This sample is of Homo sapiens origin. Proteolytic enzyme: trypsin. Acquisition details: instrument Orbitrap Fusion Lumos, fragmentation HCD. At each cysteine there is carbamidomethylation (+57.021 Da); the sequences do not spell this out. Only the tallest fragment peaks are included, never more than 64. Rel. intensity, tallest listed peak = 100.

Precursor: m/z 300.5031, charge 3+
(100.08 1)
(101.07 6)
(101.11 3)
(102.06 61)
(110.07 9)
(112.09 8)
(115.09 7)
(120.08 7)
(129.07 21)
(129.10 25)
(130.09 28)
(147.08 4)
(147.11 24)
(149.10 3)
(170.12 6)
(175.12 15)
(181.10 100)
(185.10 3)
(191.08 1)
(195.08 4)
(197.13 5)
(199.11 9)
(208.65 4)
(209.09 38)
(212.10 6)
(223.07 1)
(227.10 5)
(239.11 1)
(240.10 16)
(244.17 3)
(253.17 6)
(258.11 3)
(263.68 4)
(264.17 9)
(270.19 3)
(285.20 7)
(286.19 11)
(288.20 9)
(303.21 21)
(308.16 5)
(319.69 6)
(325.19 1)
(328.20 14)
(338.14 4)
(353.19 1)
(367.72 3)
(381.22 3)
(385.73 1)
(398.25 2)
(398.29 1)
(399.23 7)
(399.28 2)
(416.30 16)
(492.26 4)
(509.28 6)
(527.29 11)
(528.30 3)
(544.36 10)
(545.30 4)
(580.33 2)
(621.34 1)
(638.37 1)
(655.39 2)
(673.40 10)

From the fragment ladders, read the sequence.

The precursor appears at m/z 300.5031 with charge 3+; its neutral mass is 898.487 Da.

Reading the y ions from the C-terminus, with water plus a proton (19.018) as the start:
y1 147.11: +128.09 = K
y2 303.21: +156.10 = R
y3 416.30: +113.09 = L/I
y4 544.36: +128.06 = Q
y5 673.40: +129.04 = E
From the last y ion up to MH+: 226.09 = a gap that could be E + P

Combined: <226.09>EQLRK. These steps give only the mass of each gap. I and L are not distinguished.

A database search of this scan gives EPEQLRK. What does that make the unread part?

226.09: EP, 226.095 by calculation
The whole peptide comes to 898.487 Da, against 898.487 measured.

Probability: 0.99
Fragment annotation:
  101.07 immonium Q
  101.11 immonium K
  102.06 a1
  112.09 immonium R-NH3
  129.10 y1-H2O
  130.09 y1-NH3
  147.11 y1
  199.11 a2
  208.65 y3++
  209.09 b2-H2O
  227.10 b2
  240.10 internal EQ-H2O
  258.11 internal EQ
  264.17 y4-NH3++
  270.19 internal LR
  285.20 y2-H2O
  286.19 y2-NH3
  303.21 y2
  328.20 y5-H2O++
  338.14 b3-H2O
  385.73 y6++
  416.30 y3
  544.36 y4
  655.39 y5-H2O
  673.40 y5